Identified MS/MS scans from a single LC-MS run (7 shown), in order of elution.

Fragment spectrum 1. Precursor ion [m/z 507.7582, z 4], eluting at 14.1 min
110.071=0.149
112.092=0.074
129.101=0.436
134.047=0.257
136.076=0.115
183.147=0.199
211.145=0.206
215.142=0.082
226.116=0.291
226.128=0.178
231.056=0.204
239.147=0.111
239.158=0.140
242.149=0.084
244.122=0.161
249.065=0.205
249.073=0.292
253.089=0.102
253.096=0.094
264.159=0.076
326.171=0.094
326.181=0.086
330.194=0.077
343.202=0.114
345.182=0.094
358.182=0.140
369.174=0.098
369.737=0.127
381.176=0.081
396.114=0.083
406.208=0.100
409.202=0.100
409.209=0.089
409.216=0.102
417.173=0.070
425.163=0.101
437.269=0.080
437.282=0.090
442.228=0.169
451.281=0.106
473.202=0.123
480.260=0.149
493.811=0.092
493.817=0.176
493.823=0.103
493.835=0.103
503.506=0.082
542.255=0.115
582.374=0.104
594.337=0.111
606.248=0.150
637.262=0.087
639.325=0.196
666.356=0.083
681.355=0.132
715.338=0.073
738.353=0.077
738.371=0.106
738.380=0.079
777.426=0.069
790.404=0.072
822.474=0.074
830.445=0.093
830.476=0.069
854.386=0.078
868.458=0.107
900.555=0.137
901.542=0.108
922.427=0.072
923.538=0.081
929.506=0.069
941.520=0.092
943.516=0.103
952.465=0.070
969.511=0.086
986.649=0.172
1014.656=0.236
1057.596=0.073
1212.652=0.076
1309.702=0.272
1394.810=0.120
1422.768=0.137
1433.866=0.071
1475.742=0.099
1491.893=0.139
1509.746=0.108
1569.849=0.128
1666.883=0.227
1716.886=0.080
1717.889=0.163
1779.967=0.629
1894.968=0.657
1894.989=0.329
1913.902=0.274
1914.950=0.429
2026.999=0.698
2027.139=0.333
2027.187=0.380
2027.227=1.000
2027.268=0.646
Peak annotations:
134.047: y1+ +D
249.073: y2+ +D
396.114: y3+ +M[+15.9949]
606.248: y5+ +PL
1914.950: y16+
211.145: b2+ +LP
326.171: b3+ +D
943.516: b8+
1422.768: b12+
1779.967: b15+ +PLM[+15.9949]
1894.968: b16+ +D
922.427: y8-CH4SO+
183.147: a2+
503.506: prec-NH3++++
343.202: TLQ internal
358.182: PLM[+15.9949] internal
480.260: VKDH internal
110.071: imm(H)
Matches:
#1 LPDKTLQFVKDHPLM[+15.9949]DD | confident, 98%

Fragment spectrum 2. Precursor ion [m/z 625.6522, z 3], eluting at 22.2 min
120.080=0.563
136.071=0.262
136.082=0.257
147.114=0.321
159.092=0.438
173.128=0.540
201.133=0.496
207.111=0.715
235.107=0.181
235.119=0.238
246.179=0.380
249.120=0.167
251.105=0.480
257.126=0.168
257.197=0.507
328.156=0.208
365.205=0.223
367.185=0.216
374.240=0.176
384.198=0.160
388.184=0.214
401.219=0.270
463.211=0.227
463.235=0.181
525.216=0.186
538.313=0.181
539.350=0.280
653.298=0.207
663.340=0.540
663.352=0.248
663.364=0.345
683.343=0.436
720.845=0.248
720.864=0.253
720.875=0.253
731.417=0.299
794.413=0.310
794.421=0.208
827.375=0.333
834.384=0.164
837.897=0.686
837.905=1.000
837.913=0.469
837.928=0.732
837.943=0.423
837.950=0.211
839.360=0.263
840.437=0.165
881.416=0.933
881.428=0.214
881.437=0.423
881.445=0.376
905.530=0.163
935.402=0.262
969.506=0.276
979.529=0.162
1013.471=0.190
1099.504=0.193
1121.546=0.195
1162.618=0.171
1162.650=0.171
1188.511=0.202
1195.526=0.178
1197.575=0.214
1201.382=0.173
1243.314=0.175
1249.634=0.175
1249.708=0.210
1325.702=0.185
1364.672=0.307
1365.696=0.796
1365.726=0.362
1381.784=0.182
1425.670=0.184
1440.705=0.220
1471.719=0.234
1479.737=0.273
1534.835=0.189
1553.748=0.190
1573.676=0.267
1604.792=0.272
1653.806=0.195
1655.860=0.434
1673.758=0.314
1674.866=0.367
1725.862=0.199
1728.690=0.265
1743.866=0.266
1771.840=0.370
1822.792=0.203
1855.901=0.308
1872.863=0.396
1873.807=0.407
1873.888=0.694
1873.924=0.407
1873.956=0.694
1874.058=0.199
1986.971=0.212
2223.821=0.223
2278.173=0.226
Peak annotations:
147.114: y1+ +K
246.179: y2+ +V
374.240: y3+ +Q
905.530: y7+
1162.618: y9+ +EQ
1325.702: y10+ +Y
663.352: y10++
1440.705: y11+ +D
720.864: y11++
837.913: y13++ +SF
881.428: y14++ +S
1743.866: y14-H2O+
173.128: a2+
120.080: imm(F)
Matches:
#1 LSSFDYEQFRDLQVK | probable, 90%

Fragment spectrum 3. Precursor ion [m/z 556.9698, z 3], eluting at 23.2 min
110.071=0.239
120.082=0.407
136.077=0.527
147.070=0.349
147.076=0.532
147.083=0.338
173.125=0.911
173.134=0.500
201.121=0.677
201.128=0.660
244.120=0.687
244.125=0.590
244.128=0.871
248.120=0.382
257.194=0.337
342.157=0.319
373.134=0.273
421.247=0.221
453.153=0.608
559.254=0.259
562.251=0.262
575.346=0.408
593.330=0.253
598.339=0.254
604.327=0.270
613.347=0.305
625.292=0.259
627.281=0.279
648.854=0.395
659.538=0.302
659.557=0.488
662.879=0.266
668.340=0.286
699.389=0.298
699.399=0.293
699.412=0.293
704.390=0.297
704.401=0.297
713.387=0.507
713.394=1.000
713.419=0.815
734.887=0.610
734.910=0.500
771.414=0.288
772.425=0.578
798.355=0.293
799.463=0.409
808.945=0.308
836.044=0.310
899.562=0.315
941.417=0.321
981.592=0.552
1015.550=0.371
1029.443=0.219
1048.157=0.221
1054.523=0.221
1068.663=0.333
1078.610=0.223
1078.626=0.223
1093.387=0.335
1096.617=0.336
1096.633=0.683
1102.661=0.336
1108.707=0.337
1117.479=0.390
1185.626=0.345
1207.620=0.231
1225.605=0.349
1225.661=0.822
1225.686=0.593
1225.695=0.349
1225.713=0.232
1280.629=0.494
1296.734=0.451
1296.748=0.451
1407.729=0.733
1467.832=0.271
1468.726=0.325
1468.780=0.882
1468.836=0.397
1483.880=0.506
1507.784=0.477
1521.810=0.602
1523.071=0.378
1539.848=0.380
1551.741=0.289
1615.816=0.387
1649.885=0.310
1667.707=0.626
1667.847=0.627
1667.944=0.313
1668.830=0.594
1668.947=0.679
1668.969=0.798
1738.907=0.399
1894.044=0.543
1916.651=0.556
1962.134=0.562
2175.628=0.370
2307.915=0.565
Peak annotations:
147.076: y1+ +Q
244.128: y2+ +P
1078.610: y9+
1468.780: y12+ +FDK
734.887: y12++
201.121: b2+ +TV
704.401: b6+
1296.734: b11+
713.387: b12++ +E
704.390: b12-H2O++
173.125: a2+
110.071: imm(H)
120.082: imm(F)
Matches:
#1 TVFDKLKHLVDEPQ | probable, 90%

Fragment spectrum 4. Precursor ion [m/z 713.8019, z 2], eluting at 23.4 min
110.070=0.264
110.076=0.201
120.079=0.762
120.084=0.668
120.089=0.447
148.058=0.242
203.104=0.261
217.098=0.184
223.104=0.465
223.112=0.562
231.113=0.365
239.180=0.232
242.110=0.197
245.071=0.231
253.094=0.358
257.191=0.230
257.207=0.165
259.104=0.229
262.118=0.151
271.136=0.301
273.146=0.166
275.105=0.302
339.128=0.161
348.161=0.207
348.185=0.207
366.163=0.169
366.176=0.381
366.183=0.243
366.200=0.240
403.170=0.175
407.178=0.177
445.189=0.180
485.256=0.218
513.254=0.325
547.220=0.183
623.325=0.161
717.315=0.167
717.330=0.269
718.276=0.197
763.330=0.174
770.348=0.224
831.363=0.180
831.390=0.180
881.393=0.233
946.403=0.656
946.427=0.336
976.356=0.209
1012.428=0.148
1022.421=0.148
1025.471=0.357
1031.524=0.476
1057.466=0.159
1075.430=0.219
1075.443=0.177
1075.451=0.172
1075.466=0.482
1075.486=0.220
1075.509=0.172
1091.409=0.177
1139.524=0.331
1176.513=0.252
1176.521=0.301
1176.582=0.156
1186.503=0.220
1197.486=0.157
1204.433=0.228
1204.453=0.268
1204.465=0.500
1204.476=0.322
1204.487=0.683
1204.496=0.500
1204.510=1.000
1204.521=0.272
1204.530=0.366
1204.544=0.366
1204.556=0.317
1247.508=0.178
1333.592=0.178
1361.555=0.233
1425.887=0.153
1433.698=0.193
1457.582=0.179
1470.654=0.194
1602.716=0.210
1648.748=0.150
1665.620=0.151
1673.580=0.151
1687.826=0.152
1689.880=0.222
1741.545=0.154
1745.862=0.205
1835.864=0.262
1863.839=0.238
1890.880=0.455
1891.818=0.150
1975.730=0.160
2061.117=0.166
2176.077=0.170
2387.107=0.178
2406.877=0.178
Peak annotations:
223.104: y2+ +FG
366.176: b3+ +IDH
513.254: b4+ +F
717.330: b6+ +GF
831.390: b7+ +N
946.403: b8+ +D
1075.451: b9+ +E
1204.487: b10+ +E
348.161: b3-H2O+
1186.503: b10-H2O+
110.070: imm(H)
120.079: imm(F)
Matches:
#1 IDHFGFNDEEFG | confident, 99%

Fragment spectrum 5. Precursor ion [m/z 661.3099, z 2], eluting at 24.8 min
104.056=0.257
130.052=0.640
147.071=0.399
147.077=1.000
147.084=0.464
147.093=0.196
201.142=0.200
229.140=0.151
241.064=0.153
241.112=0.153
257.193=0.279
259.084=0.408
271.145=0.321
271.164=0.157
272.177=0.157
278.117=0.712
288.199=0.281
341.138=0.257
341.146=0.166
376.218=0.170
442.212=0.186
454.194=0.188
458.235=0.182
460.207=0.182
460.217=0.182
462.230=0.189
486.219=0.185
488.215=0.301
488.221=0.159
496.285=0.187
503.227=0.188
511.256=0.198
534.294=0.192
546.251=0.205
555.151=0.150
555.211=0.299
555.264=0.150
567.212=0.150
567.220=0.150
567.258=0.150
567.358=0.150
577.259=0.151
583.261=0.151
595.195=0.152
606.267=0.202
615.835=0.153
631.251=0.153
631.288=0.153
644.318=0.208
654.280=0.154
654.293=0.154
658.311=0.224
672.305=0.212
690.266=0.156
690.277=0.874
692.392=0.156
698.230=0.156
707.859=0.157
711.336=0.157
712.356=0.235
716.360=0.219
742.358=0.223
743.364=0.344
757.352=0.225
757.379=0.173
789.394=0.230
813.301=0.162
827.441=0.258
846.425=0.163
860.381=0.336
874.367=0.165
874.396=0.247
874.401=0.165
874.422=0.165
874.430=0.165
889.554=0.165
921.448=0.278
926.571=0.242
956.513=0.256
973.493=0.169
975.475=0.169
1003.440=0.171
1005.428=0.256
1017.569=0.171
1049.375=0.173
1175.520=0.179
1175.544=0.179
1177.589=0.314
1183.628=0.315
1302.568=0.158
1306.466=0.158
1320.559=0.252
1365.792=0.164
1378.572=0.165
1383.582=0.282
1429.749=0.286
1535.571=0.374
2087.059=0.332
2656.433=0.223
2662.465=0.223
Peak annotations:
147.077: y1+ +Q
278.117: y2+ +M
462.230: y4+ +LA
577.259: y5+ +D
511.256: b6+
658.311: b7+ +F
860.381: b9+ +SD
1175.544: b12+ +LAM
130.052: y1-NH3+
Matches:
#1 VAPADGFSDLAMQ | confident, 99%

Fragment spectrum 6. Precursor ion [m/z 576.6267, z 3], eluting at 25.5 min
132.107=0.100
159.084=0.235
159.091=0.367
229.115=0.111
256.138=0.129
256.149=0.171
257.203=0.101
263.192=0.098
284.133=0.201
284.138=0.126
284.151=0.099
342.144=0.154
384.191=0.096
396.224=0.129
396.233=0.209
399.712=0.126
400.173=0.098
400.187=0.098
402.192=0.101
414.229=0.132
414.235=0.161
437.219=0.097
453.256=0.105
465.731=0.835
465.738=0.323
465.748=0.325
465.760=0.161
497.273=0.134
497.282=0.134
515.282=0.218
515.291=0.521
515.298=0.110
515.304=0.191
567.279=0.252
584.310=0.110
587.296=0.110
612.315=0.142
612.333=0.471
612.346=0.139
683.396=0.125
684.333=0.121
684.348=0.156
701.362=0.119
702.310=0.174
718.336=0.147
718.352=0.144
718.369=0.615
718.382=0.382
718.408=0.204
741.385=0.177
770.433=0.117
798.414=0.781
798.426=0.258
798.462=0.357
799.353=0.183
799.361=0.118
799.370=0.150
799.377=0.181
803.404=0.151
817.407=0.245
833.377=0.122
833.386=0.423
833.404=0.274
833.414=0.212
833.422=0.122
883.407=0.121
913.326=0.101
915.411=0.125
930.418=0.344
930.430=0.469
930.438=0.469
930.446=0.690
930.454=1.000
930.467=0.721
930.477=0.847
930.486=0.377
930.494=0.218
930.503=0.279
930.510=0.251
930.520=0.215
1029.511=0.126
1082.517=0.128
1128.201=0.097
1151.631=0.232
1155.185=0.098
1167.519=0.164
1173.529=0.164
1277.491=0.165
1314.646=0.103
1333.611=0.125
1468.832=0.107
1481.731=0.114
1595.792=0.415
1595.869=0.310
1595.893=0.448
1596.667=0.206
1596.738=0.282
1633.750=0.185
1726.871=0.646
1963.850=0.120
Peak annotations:
718.369: y6+
833.404: y7+ +D
930.454: y8+ +P
465.731: y8++
1314.646: y11+ +TPW
414.235: b4+
515.282: b5+ +T
612.333: b6+ +P
798.414: b7+ +W
399.712: b7++
1481.731: b13+
741.385: b13++
1596.738: b14+ +D
229.115: y2-H2O+
1595.792: y14-NH3+
396.224: b4-H2O+
497.273: b5-H2O+
684.333: PDSRDL internal
159.091: imm(W)
Matches:
#1 DGKITPWPDSRDLDL | confident, 99%

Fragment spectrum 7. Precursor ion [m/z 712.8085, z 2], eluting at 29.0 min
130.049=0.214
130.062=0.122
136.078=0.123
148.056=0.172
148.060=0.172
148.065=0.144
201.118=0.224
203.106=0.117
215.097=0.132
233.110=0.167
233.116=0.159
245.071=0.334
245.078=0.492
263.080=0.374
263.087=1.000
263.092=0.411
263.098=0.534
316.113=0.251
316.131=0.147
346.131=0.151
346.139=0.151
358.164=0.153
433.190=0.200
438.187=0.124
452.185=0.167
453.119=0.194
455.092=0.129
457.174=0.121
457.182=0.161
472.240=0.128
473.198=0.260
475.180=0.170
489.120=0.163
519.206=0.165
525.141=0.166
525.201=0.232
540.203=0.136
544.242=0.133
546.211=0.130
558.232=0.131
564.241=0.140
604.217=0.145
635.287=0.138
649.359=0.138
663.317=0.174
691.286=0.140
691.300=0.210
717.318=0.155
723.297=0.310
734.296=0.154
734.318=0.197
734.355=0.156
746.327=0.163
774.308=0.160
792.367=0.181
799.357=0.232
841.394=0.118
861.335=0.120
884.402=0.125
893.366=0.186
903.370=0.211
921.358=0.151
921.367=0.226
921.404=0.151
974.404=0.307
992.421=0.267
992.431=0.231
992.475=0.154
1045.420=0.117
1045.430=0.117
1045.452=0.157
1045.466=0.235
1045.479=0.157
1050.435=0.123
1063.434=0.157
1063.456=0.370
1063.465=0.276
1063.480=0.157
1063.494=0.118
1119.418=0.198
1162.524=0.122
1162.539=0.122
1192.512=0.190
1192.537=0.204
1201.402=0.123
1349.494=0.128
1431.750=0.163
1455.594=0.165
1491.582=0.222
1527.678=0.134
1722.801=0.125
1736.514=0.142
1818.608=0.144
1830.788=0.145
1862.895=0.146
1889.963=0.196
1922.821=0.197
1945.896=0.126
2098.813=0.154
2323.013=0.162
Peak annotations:
148.060: y1+ +E
263.087: y2+ +D
433.190: y4+ +AV
734.318: y7+ +TEA
992.421: b9+
1063.456: b10+ +A
1162.524: b11+ +V
130.049: y1-H2O+
245.078: y2-H2O+
903.370: b8-H2O+
974.404: b9-H2O+
1045.452: b10-H2O+
Matches:
#1 ADLEDFTEAAVDE | confident, 98%

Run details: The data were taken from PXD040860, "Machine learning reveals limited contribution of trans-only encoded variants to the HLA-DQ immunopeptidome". The sample comes from Homo sapiens. Conditions of this sample: run type: fraction series; strain: IHW09004; material: HLA-homozygous B lymphoblastoid cells; medium: RPMI with 15% fetal bovine serum and sodium pyruvate; extract: HLA-DQ-bound peptides (SPVL3 antibody affinity eluate); fraction: RP-HPLC fraction 22. Was there a digestion step? No, the peptides were measured without protease treatment. Instrument of acquisition: TripleTOF 5600.